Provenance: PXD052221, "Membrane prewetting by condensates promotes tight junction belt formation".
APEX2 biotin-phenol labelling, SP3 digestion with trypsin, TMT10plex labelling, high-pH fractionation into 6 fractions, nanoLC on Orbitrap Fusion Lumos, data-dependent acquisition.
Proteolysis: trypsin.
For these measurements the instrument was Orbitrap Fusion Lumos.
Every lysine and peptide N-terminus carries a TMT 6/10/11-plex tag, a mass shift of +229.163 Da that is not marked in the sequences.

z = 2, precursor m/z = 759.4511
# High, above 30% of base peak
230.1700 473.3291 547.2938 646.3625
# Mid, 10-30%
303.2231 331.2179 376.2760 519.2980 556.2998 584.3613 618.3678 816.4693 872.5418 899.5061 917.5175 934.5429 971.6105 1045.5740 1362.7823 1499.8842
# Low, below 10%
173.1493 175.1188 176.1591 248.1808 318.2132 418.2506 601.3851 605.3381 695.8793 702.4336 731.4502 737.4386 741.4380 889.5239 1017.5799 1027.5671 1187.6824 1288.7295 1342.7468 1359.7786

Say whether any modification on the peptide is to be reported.
No.

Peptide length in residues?
Peptide length = 10 residues.

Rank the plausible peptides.
TSEVLGTQPK
How sure: confident, 99%

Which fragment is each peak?
376.2760 [y1] | 473.3291 [y2] | 601.3851 [y3] | 702.4336 [y4] | 872.5418 [y6] | 971.6105 [y7] | 1187.6824 [y9] | 331.2179 [b1] | 418.2506 [b2] | 547.2938 [b3] | 646.3625 [b4] | 816.4693 [b6] | 917.5175 [b7] | 1045.5740 [b8] | 584.3613 [y3-NH3] | 741.4380 [b5-H2O] | 899.5061 [b7-H2O] | 1027.5671 [b8-H2O] | 303.2231 [a1] | 519.2980 [a3] | 618.3678 [a4] | 889.5239 [a7] | 1017.5799 [a8] | 230.1700 [cleaved tag]

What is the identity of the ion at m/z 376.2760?
m/z 376.2760, ion y1, the last residue (K), charge 1+.

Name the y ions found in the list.
y1, y2, y3, y4, y6, y7 and y9.

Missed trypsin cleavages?
No, none.

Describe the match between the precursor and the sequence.
The calculated m/z is 759.4506, so the error is +0.7 ppm.